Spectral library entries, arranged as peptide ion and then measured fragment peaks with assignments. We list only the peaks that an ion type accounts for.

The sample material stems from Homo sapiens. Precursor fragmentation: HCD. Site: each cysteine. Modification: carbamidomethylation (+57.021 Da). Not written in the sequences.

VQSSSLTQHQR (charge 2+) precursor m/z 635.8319
175.120|16 (y1)
211.108|14 (b2-NH3)
228.135|26 (b2)
303.179|4 (y2)
315.168|11 (b3)
440.234|5 (y3)
522.265|10 (y9^2)
568.297|6 (y4)
577.292|15 (y10-H2O^2)
577.784|17 (y10-NH3^2)
586.295|10 (y10^2)
626.824|6 (precursor-H2O^2)
669.345|18 (y5)
869.457|11 (y7)
956.488|19 (y8)
1025.520|6 (y9-H2O)
1043.526|100 (y9)
Est. probability: 99%

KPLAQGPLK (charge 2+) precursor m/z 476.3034
129.103|56 (y1-H2O)
130.087|30 (y1-NH3)
147.114|24 (y1)
155.082|13 (GP internal)
183.151|22 (PL-CO internal)
211.145|7 (PL internal)
357.251|6 (y3)
412.258|39 (y8^2)
414.274|24 (y4)
467.795|34 (precursor-NH3^2)
525.310|16 (y5-NH3)
542.332|6 (y5)
578.334|6 (b6-NH3)
613.370|42 (y6)
726.454|33 (y7)
805.496|8 (b8)
823.507|100 (y8)
Est. probability: 99%

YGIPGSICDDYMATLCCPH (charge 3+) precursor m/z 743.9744
156.077|47 (y1)
221.092|25 (b2)
235.119|43 (y2-H2O)
253.129|100 (y2)
391.090|14 (CDD internal)
413.160|18 (y3)
573.190|84 (y4)
686.271|43 (y5)
787.320|55 (y6)
840.344|20 (y7-H2O)
858.359|55 (y7)
989.392|14 (y8)
1078.447|21 (b10)
1241.520|26 (b11)
Est. probability: 99%

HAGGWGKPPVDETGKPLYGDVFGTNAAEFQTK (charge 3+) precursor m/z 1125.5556
248.114|12 (b3-H2O)
248.160|11 (y2)
323.145|14 (b4)
376.220|13 (y3)
409.206|14 (PPVD internal)
481.230|15 (a5)
509.224|22 (b5)
523.283|31 (y4)
546.254|12 (PLYGD internal)
566.246|17 (b6)
694.340|100 (b7)
723.362|12 (y6)
759.378|54 (b15^2)
929.452|17 (y17^2)
945.972|15 (b18^2)
946.480|23 (b18^2 iso1)
1009.508|13 (y9)
1056.189|11 (y30^3)
1066.528|31 (y10)
1102.539|23 (b11)
1119.887|28 (precursor-NH3^3)
1213.590|39 (y11)
1214.572|31 (b12-NH3)
1312.650|27 (y12)
1332.647|14 (b13)
1341.161|43 (y25^2)
1484.699|33 (y14)
1517.740|18 (b15)
1518.741|22 (b15 iso1)
1583.786|11 (y30^2)
1647.763|18 (y15)
1857.892|60 (y17)
Est. probability: 99%